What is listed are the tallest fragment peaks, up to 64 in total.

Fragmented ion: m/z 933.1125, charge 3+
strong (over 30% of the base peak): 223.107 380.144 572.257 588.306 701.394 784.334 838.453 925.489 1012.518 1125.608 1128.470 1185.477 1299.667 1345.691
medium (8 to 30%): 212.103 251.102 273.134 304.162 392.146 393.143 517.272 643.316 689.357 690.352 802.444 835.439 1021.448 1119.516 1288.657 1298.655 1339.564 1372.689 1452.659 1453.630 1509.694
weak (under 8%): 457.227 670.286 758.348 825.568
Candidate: NWRDPDQTDGPGLGYLSSHIANVER - 0.99
PTMs: none; Error: -2.1 ppm; Matched intensity: 70%; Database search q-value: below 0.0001; Organism: Mus musculus; Stretches of unproven order: N1-R3, P5-D6, Q7-D9, P11-G12, N22-V23, E24-R25
Peak assignments: 212.103 [internal GPG], 273.134 [a2], 304.162 [y2], 457.227 [b3], 517.272 [y4], 572.257 [b4], 588.306 [y5], 670.286 [b12 2+], 701.394 [y6], 784.334 [b6], 835.439 [y16 2+], 838.453 [y7], 925.489 [y8], 1012.518 [y9], 1125.608 [y10], 1128.470 [b9], 1185.477 [b10], 1288.657 [y11], 1339.564 [b12], 1345.691 [y12], 1452.659 [b13], 1509.694 [b14]

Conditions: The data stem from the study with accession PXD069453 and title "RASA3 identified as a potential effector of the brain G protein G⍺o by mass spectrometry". Organism: Mus musculus. The peptides come from proteins digested with trypsin. Acquired on Q Exactive Plus.